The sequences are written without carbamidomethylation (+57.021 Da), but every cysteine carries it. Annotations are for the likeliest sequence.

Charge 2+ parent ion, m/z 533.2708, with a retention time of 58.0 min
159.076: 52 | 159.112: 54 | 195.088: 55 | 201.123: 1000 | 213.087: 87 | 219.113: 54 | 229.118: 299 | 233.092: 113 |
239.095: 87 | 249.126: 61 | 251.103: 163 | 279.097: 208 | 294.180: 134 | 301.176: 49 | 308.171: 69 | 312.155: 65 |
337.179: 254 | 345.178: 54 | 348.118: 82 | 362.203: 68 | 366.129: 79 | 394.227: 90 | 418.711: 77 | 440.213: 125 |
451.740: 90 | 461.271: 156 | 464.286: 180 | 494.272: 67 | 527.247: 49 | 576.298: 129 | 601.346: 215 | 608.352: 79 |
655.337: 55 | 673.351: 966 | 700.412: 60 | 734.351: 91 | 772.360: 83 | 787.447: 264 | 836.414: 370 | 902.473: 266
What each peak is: 251.10 (a2), 279.10 (b2), 294.18 (y2), 301.18 (y5(2+)), 308.17 (int. HGI), 348.12 (b3-18), 366.13 (b3), 394.23 (y7(2+)), 451.74 (y8(2+)), 464.29 (y4), 601.35 (y5), 700.41 (y6), 772.36 (b7), 787.45 (y7), 902.47 (y8)
Rank 1: YDSVHGIFK - very high, 99%
Modified residues: none; Theoretical neutral mass: 1064.5291 Da; Precursor error: -1.9 ppm; Matched intensity: 31%; Cleavages seen: 6 of 8; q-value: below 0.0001; Protein's organism: Aquifex aeolicus; Residues whose order the peaks leave open: G6-I7, F8-K9

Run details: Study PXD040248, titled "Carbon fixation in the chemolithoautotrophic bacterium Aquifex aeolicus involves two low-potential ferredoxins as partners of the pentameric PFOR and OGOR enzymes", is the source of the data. The sample under study is from Aquifex aeolicus. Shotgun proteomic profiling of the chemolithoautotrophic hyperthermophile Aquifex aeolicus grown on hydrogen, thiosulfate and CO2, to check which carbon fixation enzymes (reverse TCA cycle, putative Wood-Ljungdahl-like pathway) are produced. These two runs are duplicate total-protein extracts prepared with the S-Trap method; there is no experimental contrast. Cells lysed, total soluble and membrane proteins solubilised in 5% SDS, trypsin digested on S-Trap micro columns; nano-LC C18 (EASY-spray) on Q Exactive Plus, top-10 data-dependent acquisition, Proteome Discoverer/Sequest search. The sample: strain: VF5; material: cells; medium: SME mineral medium with thiosulfate under H2/CO2; time: late exponential phase; extract: total protein extract (5% SDS), S-Trap digestion. Protease used: trypsin. Frag. method: HCD.